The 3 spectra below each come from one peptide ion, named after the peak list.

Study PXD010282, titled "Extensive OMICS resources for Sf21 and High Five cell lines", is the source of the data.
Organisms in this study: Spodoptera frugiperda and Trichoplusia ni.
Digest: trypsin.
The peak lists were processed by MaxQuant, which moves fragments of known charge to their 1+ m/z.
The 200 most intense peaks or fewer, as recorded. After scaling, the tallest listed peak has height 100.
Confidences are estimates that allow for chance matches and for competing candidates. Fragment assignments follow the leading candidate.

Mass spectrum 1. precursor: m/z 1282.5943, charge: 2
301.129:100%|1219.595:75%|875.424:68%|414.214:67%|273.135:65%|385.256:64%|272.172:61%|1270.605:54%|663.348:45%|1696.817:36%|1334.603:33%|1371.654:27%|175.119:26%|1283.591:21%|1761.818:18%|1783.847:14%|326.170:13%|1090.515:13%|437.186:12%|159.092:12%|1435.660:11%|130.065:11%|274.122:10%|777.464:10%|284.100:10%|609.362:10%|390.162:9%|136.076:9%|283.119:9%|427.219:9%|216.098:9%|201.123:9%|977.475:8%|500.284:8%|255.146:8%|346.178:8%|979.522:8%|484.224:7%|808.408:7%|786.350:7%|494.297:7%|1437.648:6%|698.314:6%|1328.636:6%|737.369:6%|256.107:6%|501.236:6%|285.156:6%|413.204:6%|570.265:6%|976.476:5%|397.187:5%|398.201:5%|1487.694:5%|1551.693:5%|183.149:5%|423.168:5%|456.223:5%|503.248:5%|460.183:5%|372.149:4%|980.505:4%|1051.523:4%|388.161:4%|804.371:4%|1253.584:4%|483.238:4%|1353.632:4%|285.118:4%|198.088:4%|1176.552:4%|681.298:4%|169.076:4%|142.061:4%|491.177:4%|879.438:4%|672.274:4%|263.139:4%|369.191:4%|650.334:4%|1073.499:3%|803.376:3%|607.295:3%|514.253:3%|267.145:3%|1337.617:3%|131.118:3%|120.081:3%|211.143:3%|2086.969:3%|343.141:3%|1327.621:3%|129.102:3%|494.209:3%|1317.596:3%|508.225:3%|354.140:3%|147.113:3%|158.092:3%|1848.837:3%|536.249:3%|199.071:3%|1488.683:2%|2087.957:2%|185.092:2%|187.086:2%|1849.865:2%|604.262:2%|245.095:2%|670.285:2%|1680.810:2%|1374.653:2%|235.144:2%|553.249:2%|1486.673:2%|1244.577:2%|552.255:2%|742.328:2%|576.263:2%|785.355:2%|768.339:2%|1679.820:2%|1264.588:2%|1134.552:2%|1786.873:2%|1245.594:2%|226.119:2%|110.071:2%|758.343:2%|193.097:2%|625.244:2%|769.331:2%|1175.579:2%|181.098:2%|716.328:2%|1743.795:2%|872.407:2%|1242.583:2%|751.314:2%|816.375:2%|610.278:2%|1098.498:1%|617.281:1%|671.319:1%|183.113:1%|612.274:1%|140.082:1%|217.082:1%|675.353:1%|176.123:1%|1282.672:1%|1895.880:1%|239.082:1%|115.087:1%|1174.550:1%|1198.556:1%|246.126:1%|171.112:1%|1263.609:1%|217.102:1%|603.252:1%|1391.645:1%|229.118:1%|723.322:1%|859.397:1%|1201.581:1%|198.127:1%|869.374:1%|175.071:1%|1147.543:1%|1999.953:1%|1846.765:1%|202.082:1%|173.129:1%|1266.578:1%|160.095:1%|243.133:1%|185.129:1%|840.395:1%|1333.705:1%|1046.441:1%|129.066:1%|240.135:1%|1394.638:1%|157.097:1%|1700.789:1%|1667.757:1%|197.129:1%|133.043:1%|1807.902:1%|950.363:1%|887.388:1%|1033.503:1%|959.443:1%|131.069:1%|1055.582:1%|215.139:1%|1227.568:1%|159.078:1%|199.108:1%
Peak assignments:
- 175.119: y1 +R
- 272.172: y2 +P
- 385.256: y3 +I
- 500.284: y4 +D
- 663.348: y5 +Y
- 875.424: y7 +PD
- 976.476: y8 +T
- 1090.515: y9 +N
- 1334.603: y11 +PM[+15.9949]
- 1435.660: y12 +T
- 301.129: b2 +NW
- 414.214: b3 +I
- 716.328: b6 +SSQ
- 803.376: b7 +S
- 158.092: y1-NH3
- 255.146: y2-NH3
- 959.443: y8-NH3
- 1073.499: y9-NH3
- 1270.605: y11-CH4SO
- 1371.654: y12-CH4SO
- 1486.673: y13-CH4SO
- 1696.817: y15-CH4SO
- 1743.795: y15-NH3
- 872.407: y15-NH3++
- 1783.847: y16-CH4SO
- 283.119: b2-H2O
- 284.100: b2-NH3
- 397.187: b3-NH3
- 483.238: b4-H2O
- 484.224: b4-NH3
- 570.265: b5-H2O
- 785.355: b7-H2O
- 786.350: b7-NH3
- 273.135: a2
- 157.097: int(SP-CO)
- 171.112: int(TP-CO)
- 173.129: int(IS-CO)
- 175.071: int(SS)
- 181.098: int(TP-H2O)
- 183.113: int(IS-H2O)
- 183.149: int(PL-CO)
- 185.092: int(SP)
- 198.088: int(SQ-H2O)
- 199.071: int(DT-H2O)
- 199.108: int(TP)
- 201.123: int(IS)
- 211.143: int(PL)
- 216.098: int(SQ)
- 217.082: int(DT)
- 217.102: int(PM[+15.9949]-CO)
- 229.118: int(LD)
- 245.095: int(PM[+15.9949])
- 326.170: int(PLD)
- 390.162: int(SSQS)
- 413.204: int(SPLD)
- 427.219: int(PLDT)
- 460.183: int(TPM[+15.9949]N)
- 491.177: int(PDYD)
- 604.262: int(PDYDI)
- 136.076: imm(Y)
- 159.092: imm(W)
- 160.095: imm(W) 13C
- 176.123: y1 13C
- 977.475: y8 13C
Best match: NWISSQSPLDTPM[+15.9949]NTPDYDIPR with an M+1 precursor
Estimated probability: 95%
Could also be: none
PTMs: oxidation on M13
Theoretical neutral mass: 2562.1697 Da
Matched intensity: 65%
Backbone bonds with an ion: 14 of 21

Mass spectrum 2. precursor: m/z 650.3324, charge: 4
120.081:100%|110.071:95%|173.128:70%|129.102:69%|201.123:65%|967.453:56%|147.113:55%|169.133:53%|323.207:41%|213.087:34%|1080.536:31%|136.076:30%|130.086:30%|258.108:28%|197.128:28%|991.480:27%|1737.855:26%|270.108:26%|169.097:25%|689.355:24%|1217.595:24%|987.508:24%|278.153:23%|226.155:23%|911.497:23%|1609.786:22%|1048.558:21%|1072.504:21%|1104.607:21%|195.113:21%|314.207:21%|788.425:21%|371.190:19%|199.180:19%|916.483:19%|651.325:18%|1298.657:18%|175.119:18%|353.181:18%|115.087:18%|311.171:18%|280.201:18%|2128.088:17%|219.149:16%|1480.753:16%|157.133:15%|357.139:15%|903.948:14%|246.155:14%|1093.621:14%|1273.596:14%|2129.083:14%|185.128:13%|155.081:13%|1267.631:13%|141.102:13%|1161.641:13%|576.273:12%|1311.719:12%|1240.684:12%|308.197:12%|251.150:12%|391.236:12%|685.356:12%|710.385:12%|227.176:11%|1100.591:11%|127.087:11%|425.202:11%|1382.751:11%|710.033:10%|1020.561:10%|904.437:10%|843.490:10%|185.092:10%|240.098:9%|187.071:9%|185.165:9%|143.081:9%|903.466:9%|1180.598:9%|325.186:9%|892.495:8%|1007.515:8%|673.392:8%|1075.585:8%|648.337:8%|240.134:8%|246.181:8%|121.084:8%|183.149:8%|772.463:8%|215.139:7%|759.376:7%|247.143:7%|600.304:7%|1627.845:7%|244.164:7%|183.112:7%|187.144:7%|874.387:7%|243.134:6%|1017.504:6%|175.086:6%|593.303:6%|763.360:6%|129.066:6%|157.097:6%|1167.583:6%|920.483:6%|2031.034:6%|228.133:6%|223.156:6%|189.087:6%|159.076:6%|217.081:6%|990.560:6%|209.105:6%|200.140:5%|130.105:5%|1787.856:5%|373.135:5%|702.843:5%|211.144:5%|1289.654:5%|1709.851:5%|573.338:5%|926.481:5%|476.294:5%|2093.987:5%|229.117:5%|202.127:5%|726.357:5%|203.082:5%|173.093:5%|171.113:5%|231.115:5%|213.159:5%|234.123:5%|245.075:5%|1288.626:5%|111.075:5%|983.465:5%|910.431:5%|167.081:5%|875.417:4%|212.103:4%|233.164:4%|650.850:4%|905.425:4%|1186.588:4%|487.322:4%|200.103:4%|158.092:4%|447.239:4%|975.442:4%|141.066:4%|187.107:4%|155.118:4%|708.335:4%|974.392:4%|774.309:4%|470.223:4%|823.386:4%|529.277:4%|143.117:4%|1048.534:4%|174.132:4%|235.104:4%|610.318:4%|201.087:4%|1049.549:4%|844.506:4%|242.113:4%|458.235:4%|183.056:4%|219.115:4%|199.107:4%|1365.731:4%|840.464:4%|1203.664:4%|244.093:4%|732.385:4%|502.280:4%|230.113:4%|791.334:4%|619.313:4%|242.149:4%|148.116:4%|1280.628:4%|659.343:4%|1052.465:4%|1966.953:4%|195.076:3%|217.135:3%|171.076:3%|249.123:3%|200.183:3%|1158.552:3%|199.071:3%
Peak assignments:
- 147.113: y1 +K
- 278.153: y2 +M
- 391.236: y3 +L
- 648.337: y5 +EQ
- 763.360: y6 +D
- 910.431: y7 +F
- 967.453: y8 +G
- 1080.536: y9 +L
- 1217.595: y10 +H
- 1288.626: y11 +A
- 2031.034: y18
- 2128.088: y19 +P
- 710.033: y19+++
- 201.123: b2 +IS
- 470.223: b5 +GPD
- 1075.585: b11
- 129.102: y1-H2O
- 130.086: y1-NH3
- 1007.515: y18-NH3++
- 183.112: b2-H2O
- 240.134: b3-H2O
- 173.128: a2
- 242.113: int(SGP)
- 270.108: int(GPD)
- 323.207: int(PPK)
- 353.181: int(EQL-H2O)
- 357.139: int(SGPD)
- 371.190: int(EQL)
- 373.135: int(DEQ)
- 110.071: imm(H)
- 120.081: imm(F)
- 111.075: imm(H) 13C
- 121.084: imm(F) 13C
- 130.105: y1-H2O 13C
- 148.116: y1 13C
- 174.132: a2 13C
- 202.127: b2 13C
- 2129.083: y19 13C
Best match: ISGPDPPKPVSSFAHLGFDEQLMK with an M+1 precursor
Estimated probability: 99%
Could also be: none
PTMs: none
Theoretical neutral mass: 2596.2996 Da
Matched intensity: 37%
Backbone bonds with an ion: 14 of 23

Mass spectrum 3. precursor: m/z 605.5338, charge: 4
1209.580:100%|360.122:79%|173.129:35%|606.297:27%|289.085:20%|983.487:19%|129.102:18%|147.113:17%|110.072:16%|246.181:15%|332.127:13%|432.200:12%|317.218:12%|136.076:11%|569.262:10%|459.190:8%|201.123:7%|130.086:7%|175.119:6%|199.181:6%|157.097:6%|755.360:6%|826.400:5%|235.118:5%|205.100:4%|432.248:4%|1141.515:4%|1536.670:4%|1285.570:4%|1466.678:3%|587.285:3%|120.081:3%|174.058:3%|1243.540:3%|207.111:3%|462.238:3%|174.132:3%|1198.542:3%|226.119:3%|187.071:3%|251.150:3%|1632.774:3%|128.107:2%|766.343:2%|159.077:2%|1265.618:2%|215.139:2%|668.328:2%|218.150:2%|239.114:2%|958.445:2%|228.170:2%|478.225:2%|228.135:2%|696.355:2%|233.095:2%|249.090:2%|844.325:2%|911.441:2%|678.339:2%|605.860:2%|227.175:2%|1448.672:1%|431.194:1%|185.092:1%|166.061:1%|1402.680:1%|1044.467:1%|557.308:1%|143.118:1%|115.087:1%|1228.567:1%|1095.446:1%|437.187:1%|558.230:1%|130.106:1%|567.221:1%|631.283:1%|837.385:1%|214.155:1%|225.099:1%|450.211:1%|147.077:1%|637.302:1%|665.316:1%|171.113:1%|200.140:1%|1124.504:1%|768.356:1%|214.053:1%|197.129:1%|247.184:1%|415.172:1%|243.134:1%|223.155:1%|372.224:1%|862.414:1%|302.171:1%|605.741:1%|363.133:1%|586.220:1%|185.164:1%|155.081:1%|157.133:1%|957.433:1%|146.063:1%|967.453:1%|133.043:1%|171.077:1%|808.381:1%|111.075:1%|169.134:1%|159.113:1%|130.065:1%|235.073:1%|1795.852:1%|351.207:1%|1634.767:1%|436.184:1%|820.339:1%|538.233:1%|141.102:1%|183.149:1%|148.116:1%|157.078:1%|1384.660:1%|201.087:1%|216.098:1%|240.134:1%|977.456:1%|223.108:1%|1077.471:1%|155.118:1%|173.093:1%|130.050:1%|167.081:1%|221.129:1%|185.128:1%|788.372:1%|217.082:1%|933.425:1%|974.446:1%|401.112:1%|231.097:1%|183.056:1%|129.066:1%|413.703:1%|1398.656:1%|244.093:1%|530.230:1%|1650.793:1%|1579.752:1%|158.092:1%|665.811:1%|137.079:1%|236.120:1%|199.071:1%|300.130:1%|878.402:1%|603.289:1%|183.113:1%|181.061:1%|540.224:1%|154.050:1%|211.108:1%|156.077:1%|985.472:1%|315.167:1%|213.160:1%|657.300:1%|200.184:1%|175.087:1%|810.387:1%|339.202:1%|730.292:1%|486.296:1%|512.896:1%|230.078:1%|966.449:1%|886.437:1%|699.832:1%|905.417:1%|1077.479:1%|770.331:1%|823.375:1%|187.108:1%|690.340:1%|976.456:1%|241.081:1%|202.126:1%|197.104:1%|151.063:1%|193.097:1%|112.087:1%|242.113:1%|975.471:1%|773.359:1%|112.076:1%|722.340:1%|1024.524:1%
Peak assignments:
- 175.119: y1 +R
- 432.200: y3 +PC[+57.0215]
- 569.262: y4 +H
- 668.328: y5 +V
- 755.360: y6 +S
- 826.400: y7 +A
- 413.703: y7++
- 957.433: y8 +M
- 1044.467: y9 +S
- 1141.515: y10 +P
- 1198.542: y11 +G
- 1285.570: y12 +S
- 1398.656: y13 +L
- 699.832: y13++
- 768.356: y14++ +H
- 1632.774: y15 +P
- 201.123: b2 +TV
- 302.171: b3 +T
- 158.092: y1-NH3
- 415.172: y3-NH3
- 808.381: y7-H2O
- 1124.504: y10-NH3
- 183.113: b2-H2O
- 631.283: b6-H2O
- 722.340: b14-H2O++
- 823.375: b16-H2O++
- 173.129: a2
- 242.113: int(SGP)
- 110.072: imm(H)
- 112.087: imm(R-NH3)
- 133.043: imm(C(cam))
- 111.075: imm(H) 13C
- 174.132: a2 13C
- 202.126: b2 13C
Best match: TVTMESHPHLSGPSMASVHPC[+57.0215]R with an M+1 precursor
Estimated probability: 99%
Could also be: none
PTMs: carbamidomethylation on C21
Theoretical neutral mass: 2417.1039 Da
Matched intensity: 20%
Backbone bonds with an ion: 16 of 21